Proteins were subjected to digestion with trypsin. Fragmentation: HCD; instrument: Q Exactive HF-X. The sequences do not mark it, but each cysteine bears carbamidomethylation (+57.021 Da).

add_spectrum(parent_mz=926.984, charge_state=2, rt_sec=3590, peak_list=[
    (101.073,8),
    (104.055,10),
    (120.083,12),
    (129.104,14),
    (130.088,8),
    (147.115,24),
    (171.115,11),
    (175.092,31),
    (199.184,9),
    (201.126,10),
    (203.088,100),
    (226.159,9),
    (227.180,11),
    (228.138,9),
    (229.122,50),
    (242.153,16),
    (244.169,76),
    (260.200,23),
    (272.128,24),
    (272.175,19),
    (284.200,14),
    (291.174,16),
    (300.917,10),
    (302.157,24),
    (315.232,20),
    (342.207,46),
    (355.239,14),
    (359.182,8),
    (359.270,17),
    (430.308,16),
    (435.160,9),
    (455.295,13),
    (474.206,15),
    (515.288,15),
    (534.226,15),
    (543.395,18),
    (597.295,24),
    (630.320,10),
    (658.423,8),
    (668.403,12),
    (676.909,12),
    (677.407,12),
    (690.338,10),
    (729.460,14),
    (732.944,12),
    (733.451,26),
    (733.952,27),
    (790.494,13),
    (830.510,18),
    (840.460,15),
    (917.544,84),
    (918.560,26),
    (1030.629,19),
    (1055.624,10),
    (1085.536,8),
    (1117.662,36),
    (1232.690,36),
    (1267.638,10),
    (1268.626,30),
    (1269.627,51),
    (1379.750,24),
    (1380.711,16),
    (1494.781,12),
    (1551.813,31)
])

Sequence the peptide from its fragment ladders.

From precursor m/z 926.984 and charge 2+, the neutral mass comes to 1851.953 Da.

Series: y; read from: C-terminus; start: water plus a proton (19.018):
y1 147.115: +128.097 = K
y2 260.200: +113.085 = L/I
y3 359.270: +99.070 = V
y4 430.308: +71.038 = A
y5 543.395: +113.087 = L/I
y6 658.423: +115.028 = D
y7 729.460: +71.037 = A
y8 830.510: +101.050 = T
y9 917.544: +87.034 = S
y10 1030.629: +113.085 = L/I
y11 1117.662: +87.033 = S
y12 1232.690: +115.028 = D
y13 1379.750: +147.060 = F
y14 1494.781: +115.031 = D
y15 1551.813: +57.032 = G
Taking the last y ion from MH+ leaves 301.15 = an unread stretch

b ions read from the N-terminal end; the starting point is a proton (1.007):
b2 203.088: +202.081 = tentatively A + M, or T + T, order unknown
b3 302.157: +99.069 = V
b4 359.182: +57.025 = G
b5 474.206: +115.024 = D

The steps fix <202.081>VGDFDSLSTADLAVLK, where a mass stands for residues that they leave open. L stands for leucine or isoleucine, which have the same mass.

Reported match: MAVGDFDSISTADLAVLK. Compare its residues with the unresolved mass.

MA weighs 202.078, for the gap of 202.081.
Its calculated mass is 1851.929 Da, and the precursor gives 1851.953.

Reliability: very strong
Peak labels: 147.115 y(1), 260.200 y(2), 359.270 y(3), 430.308 y(4), 543.395 y(5), 658.423 y(6), 729.460 y(7), 830.510 y(8), 917.544 y(9), 1030.629 y(10), 1117.662 y(11), 1232.690 y(12), 1379.750 y(13), 1494.781 y(14), 1551.813 y(15), 203.088 b(2), 302.157 b(3), 359.182 b(4), 474.206 b(5), 129.104 y(1)-H2O, 130.088 y(1)-NH3, 175.092 a(2), 171.115 internal-AV, 201.126 internal-SI, 228.138 internal-AVG, 229.122 internal-DL, 272.128 internal-VGD, 284.200 internal-LAV, 435.160 internal-GDFD, 104.055 immonium M, 120.083 immonium F